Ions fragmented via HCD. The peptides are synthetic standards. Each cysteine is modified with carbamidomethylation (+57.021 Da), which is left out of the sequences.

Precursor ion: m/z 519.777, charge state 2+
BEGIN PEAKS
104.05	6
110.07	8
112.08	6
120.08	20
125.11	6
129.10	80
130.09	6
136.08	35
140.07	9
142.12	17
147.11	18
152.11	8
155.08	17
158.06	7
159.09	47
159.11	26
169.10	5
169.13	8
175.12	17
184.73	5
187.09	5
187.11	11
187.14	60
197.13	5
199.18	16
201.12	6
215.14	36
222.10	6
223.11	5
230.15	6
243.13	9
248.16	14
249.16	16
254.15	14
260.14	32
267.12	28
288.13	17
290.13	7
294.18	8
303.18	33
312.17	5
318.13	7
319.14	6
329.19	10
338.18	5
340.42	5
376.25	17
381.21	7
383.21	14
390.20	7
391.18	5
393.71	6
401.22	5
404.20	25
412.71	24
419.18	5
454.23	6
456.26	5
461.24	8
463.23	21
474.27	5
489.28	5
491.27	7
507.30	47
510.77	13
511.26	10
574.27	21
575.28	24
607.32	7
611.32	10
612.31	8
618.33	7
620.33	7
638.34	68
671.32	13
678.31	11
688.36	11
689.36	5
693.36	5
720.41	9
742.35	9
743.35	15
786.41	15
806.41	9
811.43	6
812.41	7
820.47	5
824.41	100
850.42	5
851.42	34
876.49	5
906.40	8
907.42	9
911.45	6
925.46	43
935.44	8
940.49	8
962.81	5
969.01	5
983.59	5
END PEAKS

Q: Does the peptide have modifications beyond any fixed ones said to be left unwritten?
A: No, none to report.

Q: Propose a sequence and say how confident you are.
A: LTWMMKTK, 0.99

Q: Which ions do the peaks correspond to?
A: 147.11 is y1; 248.16 is y2; 376.25 is y3; 507.30 is y4; 254.15 is y4^2; 638.34 is y5; 824.41 is y6; 412.71 is y6^2; 925.46 is y7; 463.23 is y7^2; 215.14 is b2; 401.22 is b3; 129.10 is y1-18; 130.09 is y1-17; 230.15 is y2-18; 489.28 is y4-18; 620.33 is y5-18; 806.41 is y6-18; 404.20 is y6-17^2; 454.23 is y7-18^2; 197.13 is b2-18; 383.21 is b3-18; 187.14 is a2; 510.77 is precursor-18^2; 511.26 is precursor-17^2; 260.14 is internal-MK; 288.13 is internal-TW; 290.13 is internal-WM-28; 318.13 is internal-WM; 391.18 is internal-MMK; 104.05 is M immonium; 159.09 is W immonium

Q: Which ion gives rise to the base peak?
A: m/z 824.41 = y6; the last 6 residues (WMMKTK), charge 1+.